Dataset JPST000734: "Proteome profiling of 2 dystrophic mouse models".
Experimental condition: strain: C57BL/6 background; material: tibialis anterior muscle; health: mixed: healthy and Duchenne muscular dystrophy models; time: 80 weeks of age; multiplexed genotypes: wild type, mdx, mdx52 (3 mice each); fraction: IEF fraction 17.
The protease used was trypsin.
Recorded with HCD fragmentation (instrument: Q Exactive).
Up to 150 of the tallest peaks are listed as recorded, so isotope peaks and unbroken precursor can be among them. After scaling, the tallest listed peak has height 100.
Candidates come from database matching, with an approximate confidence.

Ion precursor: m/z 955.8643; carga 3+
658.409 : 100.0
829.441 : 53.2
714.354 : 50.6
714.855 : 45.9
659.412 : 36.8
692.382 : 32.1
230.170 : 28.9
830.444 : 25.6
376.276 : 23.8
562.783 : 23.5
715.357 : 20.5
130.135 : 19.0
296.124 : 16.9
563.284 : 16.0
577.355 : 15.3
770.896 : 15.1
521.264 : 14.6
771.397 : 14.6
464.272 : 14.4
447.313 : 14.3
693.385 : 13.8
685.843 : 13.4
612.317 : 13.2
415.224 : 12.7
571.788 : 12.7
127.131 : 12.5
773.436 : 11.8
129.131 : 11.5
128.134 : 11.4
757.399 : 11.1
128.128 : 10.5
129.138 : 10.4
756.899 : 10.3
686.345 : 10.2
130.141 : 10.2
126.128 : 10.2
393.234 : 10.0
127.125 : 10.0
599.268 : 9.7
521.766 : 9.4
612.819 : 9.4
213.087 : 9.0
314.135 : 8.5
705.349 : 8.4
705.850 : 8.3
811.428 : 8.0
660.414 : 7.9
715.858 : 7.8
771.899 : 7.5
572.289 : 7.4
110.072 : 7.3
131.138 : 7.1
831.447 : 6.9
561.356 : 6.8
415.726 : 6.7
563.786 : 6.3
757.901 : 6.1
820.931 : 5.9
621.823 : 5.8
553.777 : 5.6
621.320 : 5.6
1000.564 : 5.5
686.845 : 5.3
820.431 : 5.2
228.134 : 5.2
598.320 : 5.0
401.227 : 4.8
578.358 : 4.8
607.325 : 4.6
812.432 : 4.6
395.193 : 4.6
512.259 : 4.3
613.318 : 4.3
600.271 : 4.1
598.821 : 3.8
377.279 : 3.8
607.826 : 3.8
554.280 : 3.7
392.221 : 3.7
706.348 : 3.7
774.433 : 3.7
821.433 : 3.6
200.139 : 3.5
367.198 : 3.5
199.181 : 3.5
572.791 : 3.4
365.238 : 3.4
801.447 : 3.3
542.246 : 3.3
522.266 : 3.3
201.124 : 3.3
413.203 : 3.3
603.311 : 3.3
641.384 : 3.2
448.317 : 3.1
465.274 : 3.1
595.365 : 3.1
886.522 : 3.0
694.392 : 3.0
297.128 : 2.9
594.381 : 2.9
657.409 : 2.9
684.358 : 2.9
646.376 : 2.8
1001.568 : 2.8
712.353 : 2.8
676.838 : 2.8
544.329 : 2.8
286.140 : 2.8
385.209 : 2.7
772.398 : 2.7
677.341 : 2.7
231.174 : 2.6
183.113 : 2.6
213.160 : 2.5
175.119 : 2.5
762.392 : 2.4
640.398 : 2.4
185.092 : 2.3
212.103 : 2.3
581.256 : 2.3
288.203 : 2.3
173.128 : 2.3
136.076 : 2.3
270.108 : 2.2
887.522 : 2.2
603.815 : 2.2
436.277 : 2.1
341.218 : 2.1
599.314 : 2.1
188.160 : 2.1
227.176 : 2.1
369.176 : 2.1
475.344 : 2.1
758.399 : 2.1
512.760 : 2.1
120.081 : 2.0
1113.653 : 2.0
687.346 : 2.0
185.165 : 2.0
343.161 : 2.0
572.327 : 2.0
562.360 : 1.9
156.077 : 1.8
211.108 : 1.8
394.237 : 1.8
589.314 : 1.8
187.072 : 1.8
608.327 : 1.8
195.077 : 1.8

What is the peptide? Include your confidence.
{"(tmt)-YALN(deam)HPDTVEGLVLINIDPNAK(tmt)": "99%"}

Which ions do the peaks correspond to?
110.07: imm(H), 126.13: reporter ion, 127.13: reporter ion, 127.13: reporter ion, 128.13: reporter ion, 128.13: reporter ion, 129.13: reporter ion, 129.14: reporter ion, 130.14: reporter ion, 130.14: reporter ion, 131.14: reporter ion, 136.08: imm(Y), 173.13: int TV-CO, 183.11: int TV-H2O, 185.09: int PD-CO, 185.17: int LV-CO, 187.07: int EG, 199.18: int LI-CO, 200.14: int IN-CO, 201.12: int TV, 212.10: int PN, 213.09: int PD, 213.16: int LV, 227.18: int LI, 228.13: int IN, 230.17: cleaved tag, 231.17: cleaved tag isotope, 286.14: int VEG, 296.12: int PDT-H2O, 297.13: int PDT-H2O isotope, 314.14: int PDT, 341.22: int LIN, 343.16: int NID, 365.24: a1, 376.28: y1, 377.28: y1 isotope, 393.23: b1, 394.24: b1 isotope, 413.20: int PDTV, 415.22: b5++, 415.73: b5++ isotope, 436.28: a2, 447.31: y2, 448.32: y2 isotope, 464.27: b2, 465.27: b2 isotope, 512.26: b7-H2O++, 512.76: b7-H2O++ isotope, 521.26: b7++, 521.77: b7++ isotope, 522.27: b7++ 2nd isotope, 542.25: int PDTVE, 544.33: y3-NH3, 561.36: y3, 562.36: y3 isotope, 562.78: b8-H2O++, 563.28: b8-H2O++ isotope, 563.79: b8-H2O++ 2nd isotope, 571.79: b8++, 572.29: b8++ isotope, 572.79: b8++ 2nd isotope, 577.36: b3, 578.36: b3 isotope, 599.27: int PDTVEG, 600.27: int PDTVEG isotope, 612.32: b9-H2O++, 612.82: b9-H2O++ isotope, 613.32: b9-H2O++ 2nd isotope, 621.32: b9++, 621.82: b9++ isotope, 640.40: y4-H2O, 641.38: y4-NH3, 658.41: y4, 659.41: y4 isotope, 660.41: y4 2nd isotope, 676.84: b10-H2O++, 677.34: b10-H2O++ isotope, 685.84: b10++, 686.35: b10++ isotope, 686.85: b10++ 2nd isotope, 687.35: b10++ 3rd isotope, 692.38: b4, 693.39: b4 isotope, 694.39: b4 2nd isotope, 705.35: b11-H2O++, 705.85: b11-H2O++ isotope, 706.35: b11-H2O++ 2nd isotope, 714.35: b11++, 714.86: b11++ isotope, 715.36: b11++ 2nd isotope, 715.86: b11++ 3rd isotope, 770.90: b12++, 771.40: b12++ isotope, 771.90: b12++ 2nd isotope, 772.40: b12++ 3rd isotope, 773.44: y5, 774.43: y5 isotope, 801.45: a5, 811.43: b5-H2O, 812.43: b5-H2O isotope, 820.43: b13++, 820.93: b13++ isotope, 821.43: b13++ 2nd isotope, 829.44: b5, 830.44: b5 isotope, 831.45: b5 2nd isotope, 886.52: y6, 887.52: y6 isotope, 1000.56: y7, 1001.57: y7 isotope, 1113.65: y8

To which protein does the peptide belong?
Protein NDRG2 (Ndrg2, Q9QYG0), residues 155 to 176 (shared; other genes: 1).

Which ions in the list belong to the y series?
y1, y2, y3, y4, y5, y6, y7 and y8.

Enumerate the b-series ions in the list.
b1, b2, b3, b4, b5, b7, b8, b9, b10, b11, b12 and b13.

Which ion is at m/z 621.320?
The ion observed at m/z 621.320 is b9++. It represents the first 9 residues (YALNHPDTV), charge 2+.